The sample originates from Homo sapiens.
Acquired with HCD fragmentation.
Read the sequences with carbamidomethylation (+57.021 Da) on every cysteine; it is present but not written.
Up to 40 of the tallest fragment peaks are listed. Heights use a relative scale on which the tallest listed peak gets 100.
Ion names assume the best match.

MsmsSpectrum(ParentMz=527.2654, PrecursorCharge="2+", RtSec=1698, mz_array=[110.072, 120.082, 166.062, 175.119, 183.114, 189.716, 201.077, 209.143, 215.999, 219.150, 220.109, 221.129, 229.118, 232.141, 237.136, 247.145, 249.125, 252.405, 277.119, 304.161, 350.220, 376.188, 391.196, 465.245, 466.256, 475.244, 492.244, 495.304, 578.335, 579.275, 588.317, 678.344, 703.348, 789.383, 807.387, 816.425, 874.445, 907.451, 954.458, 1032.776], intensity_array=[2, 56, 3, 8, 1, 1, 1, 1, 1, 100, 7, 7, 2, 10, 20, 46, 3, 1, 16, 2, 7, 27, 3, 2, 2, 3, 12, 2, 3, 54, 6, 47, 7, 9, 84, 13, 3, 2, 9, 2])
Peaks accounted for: 175.119: y1 +R; 304.161: y2 +E; 391.196: y3 +S; 492.244: y4 +T; 579.275: y5 +S; 678.344: y6 +V; 807.387: y7 +E; 954.458: y8 +F; 247.145: b2 +VF; 376.188: b3 +E; 789.383: y7-18; 219.150: a2; 229.118: int. EV; 249.125: int. FE-28; 277.119: int. FE; 120.082: imm. F
Best match: VFEVSTSER
Confidence in the match: 0.99
Modified residues: none
Chemical formula: C45H72N12O17
Theoretical neutral mass: 1052.5138 Da
Matched intensity: 82%
Source protein: Transcriptional enhancer factor TEF-4 (TEAD2, Q15562)
Residues: 427-435
Measured neutral mass: 1052.516 Da